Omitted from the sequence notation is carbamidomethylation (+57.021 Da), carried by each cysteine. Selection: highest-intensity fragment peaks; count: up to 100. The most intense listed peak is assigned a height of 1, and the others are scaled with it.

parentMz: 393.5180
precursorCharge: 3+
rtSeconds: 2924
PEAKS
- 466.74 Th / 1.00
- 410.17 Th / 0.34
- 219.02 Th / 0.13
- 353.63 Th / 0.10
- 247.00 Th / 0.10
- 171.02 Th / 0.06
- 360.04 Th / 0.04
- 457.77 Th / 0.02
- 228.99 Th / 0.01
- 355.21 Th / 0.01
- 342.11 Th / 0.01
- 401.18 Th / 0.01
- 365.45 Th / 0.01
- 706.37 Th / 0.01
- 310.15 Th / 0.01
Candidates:
1) DMLLSCHFR [secure]
Mods: only the fixed ones; Elemental formula: C50H79N15O14S2; Share of listed intensity explained: 91%; Observed mass: 1177.532 Da
Matched peaks: 219.02: a2 | 247.00: b2 | 353.63: y5(2+) | 360.04: b3 | 410.17: y6(2+) | 466.74: y7(2+)

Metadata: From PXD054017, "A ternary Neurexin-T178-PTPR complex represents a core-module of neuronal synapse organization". Species listed for the study: Mus musculus and Rattus norvegicus. Conditions of this sample: material: brain membrane fraction; treatment: affinity purification with anti-PTPRS; method: Orbitrap Elite, CID top10. Enzyme: trypsin. The technique used to fragment the peptides was CID. MS2 resolution: low (0.5 m/z tolerance).